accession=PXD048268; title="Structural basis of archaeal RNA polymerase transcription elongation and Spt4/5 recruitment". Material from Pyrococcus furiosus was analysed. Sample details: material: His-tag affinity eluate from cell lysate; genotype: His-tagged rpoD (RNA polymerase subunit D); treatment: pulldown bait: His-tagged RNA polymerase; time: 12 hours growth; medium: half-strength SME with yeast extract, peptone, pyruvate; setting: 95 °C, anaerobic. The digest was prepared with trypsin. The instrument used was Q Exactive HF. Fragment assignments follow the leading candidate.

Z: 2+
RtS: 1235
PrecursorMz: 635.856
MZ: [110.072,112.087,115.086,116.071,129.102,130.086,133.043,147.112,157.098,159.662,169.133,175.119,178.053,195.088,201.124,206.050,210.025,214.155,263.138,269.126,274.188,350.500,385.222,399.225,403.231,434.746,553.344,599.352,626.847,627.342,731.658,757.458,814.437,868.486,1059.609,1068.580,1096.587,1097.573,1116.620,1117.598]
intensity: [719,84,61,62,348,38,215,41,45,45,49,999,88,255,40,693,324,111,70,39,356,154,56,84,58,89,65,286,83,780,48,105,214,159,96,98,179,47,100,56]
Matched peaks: y(1) +R = 175.119, y(3) +VE = 403.231, y(7) = 757.458, b(2) +HG = 195.088, b(7)++ = 399.225, b(8) +A = 868.486, b(8)++ = 434.746, b(10) +VE = 1096.587, y(3)-H2O = 385.222, y(10)-NH3 = 1116.620, prec-H2O++ = 626.847, prec-NH3++ = 627.342, Imm-H = 110.072, Imm-R-NH3 = 112.087
ID: HGYRALVAVER - 0.95
Modifications: none | Formula: C56H91N19O15 | Calculated mass: 1269.6942 Da | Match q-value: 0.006 | Protein match: DNA-directed RNA polymerase subunit beta (PF1564, Q8U0M3) | Location: 196-206 | Species: Pyrococcus furiosus